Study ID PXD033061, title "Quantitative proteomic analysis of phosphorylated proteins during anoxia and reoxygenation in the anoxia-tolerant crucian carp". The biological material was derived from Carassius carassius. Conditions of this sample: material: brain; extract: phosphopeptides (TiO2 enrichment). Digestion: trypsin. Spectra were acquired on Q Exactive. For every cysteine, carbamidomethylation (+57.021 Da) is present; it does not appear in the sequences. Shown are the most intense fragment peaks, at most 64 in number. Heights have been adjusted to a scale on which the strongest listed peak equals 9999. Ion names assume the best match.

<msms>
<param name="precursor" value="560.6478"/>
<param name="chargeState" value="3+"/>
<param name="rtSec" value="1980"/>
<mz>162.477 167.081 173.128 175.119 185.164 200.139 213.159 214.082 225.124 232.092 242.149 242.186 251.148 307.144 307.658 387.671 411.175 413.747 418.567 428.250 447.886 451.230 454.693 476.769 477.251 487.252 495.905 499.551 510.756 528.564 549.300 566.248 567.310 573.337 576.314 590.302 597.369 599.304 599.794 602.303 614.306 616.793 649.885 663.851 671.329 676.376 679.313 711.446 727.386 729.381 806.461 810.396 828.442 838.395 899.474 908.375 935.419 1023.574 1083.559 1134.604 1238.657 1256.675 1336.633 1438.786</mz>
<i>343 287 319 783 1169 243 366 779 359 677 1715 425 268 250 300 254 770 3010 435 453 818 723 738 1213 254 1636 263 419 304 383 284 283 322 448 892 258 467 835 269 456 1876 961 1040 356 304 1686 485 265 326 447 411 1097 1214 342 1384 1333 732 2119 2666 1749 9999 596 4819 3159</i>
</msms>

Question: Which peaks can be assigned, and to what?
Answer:
477.251,y4+
614.306,y5+ +H
307.658,y5++
727.386,y6+ +I
828.442,y7+ +T
899.474,y8+ +A
1083.559,y10+ +PS
599.304,y11++ +N
1438.786,y13+ +LK
242.149,b2+ +LQ
597.369,b5+ +LKN
200.139,y2-H2O+
590.302,y11-H2O++
225.124,b2-NH3+

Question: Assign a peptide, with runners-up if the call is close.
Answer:
1) LQLKNPSATIHCVAK (confidence 99%)

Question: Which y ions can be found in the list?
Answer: y4, y5, y6, y7, y8, y10, y11 and y13.

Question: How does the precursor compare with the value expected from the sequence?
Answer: The mass error is +1.6 ppm, as the calculated m/z is 560.6469.